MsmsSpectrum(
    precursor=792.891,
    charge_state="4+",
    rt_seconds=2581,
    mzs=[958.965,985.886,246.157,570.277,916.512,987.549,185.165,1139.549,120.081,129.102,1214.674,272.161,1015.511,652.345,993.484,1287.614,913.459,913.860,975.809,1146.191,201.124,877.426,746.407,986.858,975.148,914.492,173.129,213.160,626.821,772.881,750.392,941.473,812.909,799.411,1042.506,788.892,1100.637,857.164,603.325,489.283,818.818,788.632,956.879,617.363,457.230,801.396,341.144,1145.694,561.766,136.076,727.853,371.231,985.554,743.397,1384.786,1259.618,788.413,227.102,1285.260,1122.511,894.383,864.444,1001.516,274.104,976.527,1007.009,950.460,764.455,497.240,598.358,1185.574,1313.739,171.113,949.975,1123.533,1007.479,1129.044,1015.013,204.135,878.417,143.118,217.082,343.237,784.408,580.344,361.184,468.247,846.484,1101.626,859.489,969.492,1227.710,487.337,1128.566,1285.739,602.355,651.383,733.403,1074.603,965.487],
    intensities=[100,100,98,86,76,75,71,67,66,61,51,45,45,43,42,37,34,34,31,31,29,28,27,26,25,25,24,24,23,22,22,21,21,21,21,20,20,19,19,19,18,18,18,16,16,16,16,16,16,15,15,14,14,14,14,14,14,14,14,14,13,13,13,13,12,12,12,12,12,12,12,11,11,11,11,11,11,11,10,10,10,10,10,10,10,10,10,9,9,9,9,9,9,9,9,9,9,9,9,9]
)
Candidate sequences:
#1 IRDAFFNEFFKEGLSDLPENFYKDAR 0.99
PTMs: none | Elemental formula: C147H210N36O43 | Monoisotopic mass: 3167.5352 Da | Cleavages seen: 19 of 25 | Organism: Methanococcus maripaludis | Order taken from the database: I1-F5, S15-D16, A25-R26
Peak labels:
mz,ion
120.081,immonium F
136.076,immonium Y
143.118,internal GL-28
171.113,internal GL
227.102,internal PE
246.157,y2
341.144,internal PEN
361.184,y3
457.230,y7(2+)
489.283,y4
497.240,b8(2+)
561.766,b9-18(2+)
570.277,y9(2+)
603.325,b5
626.821,y10(2+)
652.345,y5
727.853,y12(2+)
750.392,b6
772.881,b12(2+)
788.632,prec-17(4+)
799.411,y6
801.396,b13(2+)
812.909,y14(2+)
864.444,b7
877.426,y15(2+)
913.459,y7
941.473,y16(2+)
949.975,b16-18(2+)
950.460,b16-17(2+)
958.965,b16(2+)
965.487,a8
975.148,b24(3+)
993.484,b8
1007.009,b17-17(2+)
1015.013,y17(2+)
1015.511,b17(2+)
1042.506,y8
1122.511,y9-17
1123.533,b9-17
1128.566,b19(2+)
1139.549,y9
1185.574,b20(2+)
1259.618,a10
1287.614,b10
Likely co-fragmented peptide: TVAVNLAGIEGTLAAGK [z=2] - b2 201.124, y2 204.135, b3 272.161, b4 371.231, b6 598.358, y7 617.363, y8 746.407, y9 859.489, y10 916.512, y11 987.549, y12 1100.637, y13 1214.674, y14 1313.739, y15 1384.786

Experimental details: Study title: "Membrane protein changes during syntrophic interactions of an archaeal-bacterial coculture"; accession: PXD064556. Species listed for the study: Nitratidesulfovibrio vulgaris str. Hildenborough and Methanococcus maripaludis S2. The proteins were cleaved with trypsin. Instrument used: Orbitrap Exploris 480. Fragmentation used: HCD.